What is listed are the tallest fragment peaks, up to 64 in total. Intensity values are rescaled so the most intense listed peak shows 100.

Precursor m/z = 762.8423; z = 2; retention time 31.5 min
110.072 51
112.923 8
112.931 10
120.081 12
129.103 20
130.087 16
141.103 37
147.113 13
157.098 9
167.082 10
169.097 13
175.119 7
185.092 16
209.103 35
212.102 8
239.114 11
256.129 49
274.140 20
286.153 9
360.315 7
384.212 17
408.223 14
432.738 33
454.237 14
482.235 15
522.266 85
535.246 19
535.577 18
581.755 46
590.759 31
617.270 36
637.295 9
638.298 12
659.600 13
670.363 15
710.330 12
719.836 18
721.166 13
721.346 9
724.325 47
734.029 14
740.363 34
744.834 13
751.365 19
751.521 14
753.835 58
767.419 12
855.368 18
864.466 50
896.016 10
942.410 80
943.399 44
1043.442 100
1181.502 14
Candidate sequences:
#1 SSVAHTSMSDNGGFK	0.99
Chemical formula: C62H97N19O24S; Precursor mass error: +1.7 ppm; Cleavages seen: 10 of 14; Source protein: U5 small nuclear ribonucleoprotein TSSC4 (TSSC4, Q9Y5U2); Position in protein: 109-123; Taxon: Homo sapiens; Residues the ladder does not order: S1-V3, G12-F14
Labelled peaks: {"y10": 1043.442, "y5": 522.266, "y9": 942.410, "precursor-H2O²⁺": 753.835, "immonium H": 110.072, "b3-H2O": 256.129, "y7": 724.325, "y11-H2O²⁺": 581.755, "y12-H2O²⁺": 617.270, "internal-AH": 209.103, "y11²⁺": 590.759, "b3": 274.140, "y1-H2O": 129.103, "y8": 855.368, "y1-NH3": 130.087, "b5": 482.235, "y4": 408.223, "a5": 454.237, "y1": 147.113, "y14-H2O²⁺": 710.330, "immonium F": 120.081, "internal-HT": 239.114, "y6": 637.295}

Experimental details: Biological source: Homo sapiens. Fragmentation mode: HCD.